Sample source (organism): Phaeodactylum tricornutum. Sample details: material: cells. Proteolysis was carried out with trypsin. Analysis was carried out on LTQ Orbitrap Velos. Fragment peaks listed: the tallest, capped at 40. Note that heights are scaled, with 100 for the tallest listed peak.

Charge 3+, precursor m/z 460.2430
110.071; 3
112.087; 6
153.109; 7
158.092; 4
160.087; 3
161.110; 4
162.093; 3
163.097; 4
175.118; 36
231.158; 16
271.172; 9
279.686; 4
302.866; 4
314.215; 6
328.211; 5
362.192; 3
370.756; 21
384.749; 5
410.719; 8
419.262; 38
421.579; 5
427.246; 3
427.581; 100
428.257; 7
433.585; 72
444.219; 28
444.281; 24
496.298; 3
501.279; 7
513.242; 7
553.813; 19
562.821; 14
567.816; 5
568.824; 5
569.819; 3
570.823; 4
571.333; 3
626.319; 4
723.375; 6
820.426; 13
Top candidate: (itraq8)-RPPLS(ph)PGDR (99%)
Modifications: an iTRAQ 8-plex tag on the N-terminus and phosphorylation on S5
Precursor error: -0.1 ppm
Matched intensity: 60%
Backbone bonds with an ion: 6 of 8
Observed mass: 1377.707 Da
Interpreted peaks:
110.071; 3 <?>
112.087; 6 <imm. R-NH3>
153.109; 7 <?>
158.092; 4 <y1-NH3>
160.087; 3 <?>
161.110; 4 <?>
162.093; 3 <?>
163.097; 4 <?>
175.118; 36 <y1>
231.158; 16 <b1++>
271.172; 9 <b2-NH3++>
279.686; 4 <b2++>
302.866; 4 <?>
314.215; 6 <?>
328.211; 5 <b3++>
362.192; 3 <y7-H3PO4++>
370.756; 21 <?>
384.749; 5 <b4++>
410.719; 8 <y8-H3PO4++>
419.262; 38 <b5-H3PO4++>
421.579; 5 <?>
427.246; 3 <?>
427.581; 100 <parent-H3PO4+++>
428.257; 7 <?>
433.585; 72 <?>
444.219; 28 <y4>
444.281; 24 <?>
496.298; 3 <b7-H3PO4++>
501.279; 7 <?>
513.242; 7 <y5-H3PO4>
553.813; 19 <b8-H3PO4++>
562.821; 14 <?>
567.816; 5 <?>
568.824; 5 <?>
569.819; 3 <?>
570.823; 4 <?>
571.333; 3 <?>
626.319; 4 <y6-H3PO4>
723.375; 6 <y7-H3PO4>
820.426; 13 <y8-H3PO4>